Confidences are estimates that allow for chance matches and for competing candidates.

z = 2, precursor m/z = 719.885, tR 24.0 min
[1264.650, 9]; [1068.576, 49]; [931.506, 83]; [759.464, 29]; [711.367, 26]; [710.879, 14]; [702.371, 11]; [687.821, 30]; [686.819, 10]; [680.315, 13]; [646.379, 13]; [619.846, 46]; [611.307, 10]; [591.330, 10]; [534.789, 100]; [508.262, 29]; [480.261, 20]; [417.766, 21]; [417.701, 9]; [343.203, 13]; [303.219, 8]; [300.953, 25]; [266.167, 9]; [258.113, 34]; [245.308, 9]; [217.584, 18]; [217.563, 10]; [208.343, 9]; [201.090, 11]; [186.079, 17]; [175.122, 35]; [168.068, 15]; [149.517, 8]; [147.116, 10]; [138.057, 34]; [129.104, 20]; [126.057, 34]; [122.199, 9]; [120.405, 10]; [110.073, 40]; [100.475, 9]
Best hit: AEGIHGDLSQQKR
Confidence: secure
Formula: C59H99N21O21; Matched intensity: 62%; Bonds covered: 8 of 12; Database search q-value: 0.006; Observed mass: 1437.755 Da
Peaks accounted for: 110.073 imm(H); 175.122 y1; 201.090 b2; 258.113 b3; 303.219 y2; 480.261 a5; 508.262 b5; 534.789 y9 2+; 591.330 y10 2+; 619.846 y11 2+; 646.379 y5; 680.315 b7; 710.879 precursor-H2O 2+; 711.367 precursor-NH3 2+; 759.464 y6; 931.506 y8; 1068.576 y9; 1264.650 b12

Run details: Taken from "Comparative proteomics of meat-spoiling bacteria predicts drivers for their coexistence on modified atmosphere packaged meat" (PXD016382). Recorded for this sample: material: bacterial cells; medium: meat simulation medium; time: exponential growth phase. The proteins were cleaved with trypsin. Fragmentation was carried out by HCD, with Q Exactive HF-X as the instrument.